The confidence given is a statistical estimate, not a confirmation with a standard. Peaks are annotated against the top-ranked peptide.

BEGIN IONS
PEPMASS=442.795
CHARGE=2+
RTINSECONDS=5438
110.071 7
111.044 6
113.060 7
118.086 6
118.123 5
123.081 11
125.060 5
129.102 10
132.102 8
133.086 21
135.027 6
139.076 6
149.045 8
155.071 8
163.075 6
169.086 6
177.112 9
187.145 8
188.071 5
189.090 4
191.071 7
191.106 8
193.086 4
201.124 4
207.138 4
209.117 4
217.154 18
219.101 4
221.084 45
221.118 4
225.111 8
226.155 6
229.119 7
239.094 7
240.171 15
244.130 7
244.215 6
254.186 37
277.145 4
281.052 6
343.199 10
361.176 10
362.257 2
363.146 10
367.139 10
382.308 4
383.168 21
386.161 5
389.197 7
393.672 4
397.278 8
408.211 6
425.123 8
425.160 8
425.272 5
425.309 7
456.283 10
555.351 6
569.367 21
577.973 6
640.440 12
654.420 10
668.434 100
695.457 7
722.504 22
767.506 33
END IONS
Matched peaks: 118.09 y1 | 217.15 y2 | 244.13 b2 | 343.20 b3 | 456.28 b4 | 569.37 b5 | 640.44 a6 | 668.43 b6 | 767.51 b7
Hits: {"KDVLLVVV": "99%"}
Mods: none
Monoisotopic mass: 883.5743 Da
Share of listed intensity explained: 31%
Bonds covered: 6 of 7
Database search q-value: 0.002
Organism: Homo sapiens
Observed mass: 883.575 Da

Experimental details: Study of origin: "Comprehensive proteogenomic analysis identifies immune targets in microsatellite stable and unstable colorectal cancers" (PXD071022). Organism(s): Homo sapiens. Recorded for this sample: material: primary tumor tissue (colon); clinical group: colorectal adenocarcinoma; extract: HLA class I peptides (W6/32 immunoprecipitation). Proteolytic digestion was not part of the sample preparation. Acquired on Orbitrap Ascend.